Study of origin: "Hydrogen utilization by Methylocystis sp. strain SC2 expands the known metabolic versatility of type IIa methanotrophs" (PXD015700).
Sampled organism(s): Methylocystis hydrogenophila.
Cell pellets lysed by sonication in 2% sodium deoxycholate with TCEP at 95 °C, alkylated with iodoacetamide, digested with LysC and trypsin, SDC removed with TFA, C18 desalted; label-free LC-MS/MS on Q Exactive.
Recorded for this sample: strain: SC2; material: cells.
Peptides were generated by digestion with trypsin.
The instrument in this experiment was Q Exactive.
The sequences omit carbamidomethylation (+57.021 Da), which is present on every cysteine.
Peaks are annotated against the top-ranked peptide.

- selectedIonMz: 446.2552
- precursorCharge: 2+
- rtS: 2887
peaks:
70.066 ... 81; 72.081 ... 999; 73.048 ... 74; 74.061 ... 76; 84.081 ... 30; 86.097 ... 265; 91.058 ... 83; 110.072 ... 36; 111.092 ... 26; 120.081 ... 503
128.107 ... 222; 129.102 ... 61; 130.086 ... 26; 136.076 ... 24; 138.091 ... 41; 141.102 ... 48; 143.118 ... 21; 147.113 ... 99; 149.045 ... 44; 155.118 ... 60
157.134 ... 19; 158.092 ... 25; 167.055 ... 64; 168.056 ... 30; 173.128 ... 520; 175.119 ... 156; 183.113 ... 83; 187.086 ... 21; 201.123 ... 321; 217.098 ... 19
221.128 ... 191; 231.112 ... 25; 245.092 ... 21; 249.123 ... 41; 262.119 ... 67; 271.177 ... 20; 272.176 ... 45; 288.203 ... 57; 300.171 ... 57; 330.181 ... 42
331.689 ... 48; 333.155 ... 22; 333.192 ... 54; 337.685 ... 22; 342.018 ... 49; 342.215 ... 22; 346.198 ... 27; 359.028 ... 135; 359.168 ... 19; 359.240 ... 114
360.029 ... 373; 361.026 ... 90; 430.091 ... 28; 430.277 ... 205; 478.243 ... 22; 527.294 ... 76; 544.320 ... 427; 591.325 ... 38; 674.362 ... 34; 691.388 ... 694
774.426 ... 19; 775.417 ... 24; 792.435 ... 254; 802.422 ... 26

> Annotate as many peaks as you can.
y_1 at 175.12 | y_2 at 288.20 | y_3 at 359.24 | y_4 at 430.28 | y_5 at 544.32 | y_6 at 691.39 | y_6 2+ at 346.20 | y_7 at 792.44 | b_2 at 201.12 | y_1-NH3 at 158.09 | y_2-NH3 at 271.18 | y_3-NH3 at 342.22 | y_5-NH3 at 527.29 | y_6-NH3 at 674.36 | y_6-NH3 2+ at 337.69 | y_7-H2O at 774.43 | b_2-H2O at 183.11 | b_3-H2O at 330.18 | a_2 at 173.13 | int(TF-CO) at 221.13 | int(TF-H2O) at 231.11 | int(TF) at 249.12 | int(FN) at 262.12 | int(FNA) at 333.16 | V immonium at 72.08 | T immonium at 74.06 | L/I immonium at 86.10 | F immonium at 120.08

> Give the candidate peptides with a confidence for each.
VTFNAALR
Match probability: 99%
Next best: none

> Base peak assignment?
m/z 72.081 is assigned as V immonium, that is, the immonium ion of valine.

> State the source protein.
DGQHR domain-containing protein (LMG27198_16750, A0A9W6GTC4, Methylocystis echinoides), residues 231 to 238 (shared; other genes: 2).

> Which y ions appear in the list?
y1, y2, y3, y4, y5, y6 and y7.